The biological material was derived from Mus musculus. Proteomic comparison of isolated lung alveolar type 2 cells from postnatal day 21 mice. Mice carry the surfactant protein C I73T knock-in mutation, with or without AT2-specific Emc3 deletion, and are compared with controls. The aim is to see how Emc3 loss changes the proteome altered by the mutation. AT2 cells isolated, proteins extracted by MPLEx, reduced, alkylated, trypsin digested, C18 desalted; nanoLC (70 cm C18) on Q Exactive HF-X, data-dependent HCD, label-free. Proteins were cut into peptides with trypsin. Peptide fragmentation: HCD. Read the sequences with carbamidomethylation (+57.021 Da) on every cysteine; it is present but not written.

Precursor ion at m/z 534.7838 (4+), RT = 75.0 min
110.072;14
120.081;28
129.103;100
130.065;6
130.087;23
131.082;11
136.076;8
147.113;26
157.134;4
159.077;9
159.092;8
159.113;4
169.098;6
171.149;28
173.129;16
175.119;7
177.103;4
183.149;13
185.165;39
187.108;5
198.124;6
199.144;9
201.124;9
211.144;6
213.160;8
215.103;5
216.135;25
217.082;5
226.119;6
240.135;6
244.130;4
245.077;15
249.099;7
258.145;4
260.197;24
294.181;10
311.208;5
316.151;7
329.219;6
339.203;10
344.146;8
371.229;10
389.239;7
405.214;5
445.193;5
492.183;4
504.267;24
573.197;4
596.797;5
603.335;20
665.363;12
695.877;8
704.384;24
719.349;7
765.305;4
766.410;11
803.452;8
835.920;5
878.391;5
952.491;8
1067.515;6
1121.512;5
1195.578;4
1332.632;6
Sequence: IVSKIDDDKDGFVTVDELK (0.90)
Calculated monoisotopic mass: 2135.0998 Da
Error: +3.0 ppm
Matched intensity: 51%
Cleavages seen: 8 of 18
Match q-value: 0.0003
Species: Mus musculus
Stretches of unproven order: I1-V2, S3-F12
Assignments: y1-H2O (129.103) | a2 (185.165) | immonium F (120.081) | y1 (147.113) | y4 (504.267) | y2 (260.197) | y6 (704.384) | y1-NH3 (130.087) | y5 (603.335) | y3-H2O (371.229) | int(IDD) (344.146) | b2 (213.160) | y7 (803.452) | y3 (389.239) | int(TVD) (316.151) | int(SKI) (329.219) | int(GFVT) (405.214) | int(TVDE) (445.193) | int(SKI-H2O) (311.208)